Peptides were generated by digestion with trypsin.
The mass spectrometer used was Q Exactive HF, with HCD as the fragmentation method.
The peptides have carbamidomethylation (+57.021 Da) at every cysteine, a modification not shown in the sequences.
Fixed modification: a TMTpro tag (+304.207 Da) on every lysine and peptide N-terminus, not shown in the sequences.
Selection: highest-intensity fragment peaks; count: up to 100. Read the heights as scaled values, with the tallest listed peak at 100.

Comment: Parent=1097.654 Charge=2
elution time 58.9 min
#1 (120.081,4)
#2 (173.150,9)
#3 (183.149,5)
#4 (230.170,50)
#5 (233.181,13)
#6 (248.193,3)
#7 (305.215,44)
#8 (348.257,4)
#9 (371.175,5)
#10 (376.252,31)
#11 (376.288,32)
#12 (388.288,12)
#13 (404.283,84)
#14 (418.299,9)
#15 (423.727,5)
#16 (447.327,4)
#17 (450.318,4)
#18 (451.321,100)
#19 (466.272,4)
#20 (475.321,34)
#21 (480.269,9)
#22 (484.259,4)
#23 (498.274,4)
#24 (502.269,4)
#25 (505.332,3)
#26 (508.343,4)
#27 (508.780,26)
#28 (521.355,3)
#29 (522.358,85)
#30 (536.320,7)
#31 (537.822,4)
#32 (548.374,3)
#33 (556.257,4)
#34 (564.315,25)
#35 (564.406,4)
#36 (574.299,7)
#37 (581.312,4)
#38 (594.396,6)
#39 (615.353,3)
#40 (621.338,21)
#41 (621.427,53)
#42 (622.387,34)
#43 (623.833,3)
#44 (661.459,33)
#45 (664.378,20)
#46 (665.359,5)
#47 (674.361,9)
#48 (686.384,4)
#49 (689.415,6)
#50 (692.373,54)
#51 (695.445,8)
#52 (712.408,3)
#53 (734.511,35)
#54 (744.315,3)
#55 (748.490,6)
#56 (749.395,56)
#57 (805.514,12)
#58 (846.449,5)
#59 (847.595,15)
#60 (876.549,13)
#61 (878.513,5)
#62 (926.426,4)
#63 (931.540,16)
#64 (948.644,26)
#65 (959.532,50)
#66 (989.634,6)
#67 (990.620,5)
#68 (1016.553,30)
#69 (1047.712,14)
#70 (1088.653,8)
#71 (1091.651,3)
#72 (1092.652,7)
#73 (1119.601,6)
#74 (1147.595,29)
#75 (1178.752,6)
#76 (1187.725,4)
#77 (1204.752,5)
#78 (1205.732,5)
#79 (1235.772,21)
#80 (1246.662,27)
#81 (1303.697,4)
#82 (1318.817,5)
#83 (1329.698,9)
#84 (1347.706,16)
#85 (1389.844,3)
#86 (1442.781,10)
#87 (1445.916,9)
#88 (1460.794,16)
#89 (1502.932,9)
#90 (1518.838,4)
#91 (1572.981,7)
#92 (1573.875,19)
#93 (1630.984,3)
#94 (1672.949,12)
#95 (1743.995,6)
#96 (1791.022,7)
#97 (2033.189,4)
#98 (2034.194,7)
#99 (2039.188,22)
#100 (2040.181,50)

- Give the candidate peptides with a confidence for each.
  VCGAGPIGMVTLLVAK
Confidence: firm, 99%

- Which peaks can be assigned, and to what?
  451.321 = y1 | 522.358 = y2 | 621.427 = y3 | 734.511 = y4 | 847.595 = y5 | 948.644 = y6 | 1047.712 = y7 | 1178.752 = y8 | 1235.772 = y9 | 1445.916 = y11 | 1502.932 = y12 | 1630.984 = y14 | 1791.022 = y15 | 404.283 = b1 | 564.315 = b2 | 621.338 = b3 | 692.373 = b4 | 749.395 = b5 | 846.449 = b6 | 959.532 = b7 | 1016.553 = b8 | 1147.595 = b9 | 1246.662 = b10 | 1347.706 = b11 | 1460.794 = b12 | 1573.875 = b13 | 1672.949 = b14 | 1743.995 = b15 | 505.332 = y2-17 | 674.361 = b4-18 | 1329.698 = b11-18 | 1442.781 = b12-18 | 376.288 = a1 | 536.320 = a2 | 664.378 = a4 | 931.540 = a7 | 1119.601 = a9 | 1088.653 = p-18^2 | 498.274 = internal PIGMV | 305.215 = intact tag

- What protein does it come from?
  Sorbitol dehydrogenase (SORD, Q00796), residues 178 to 193.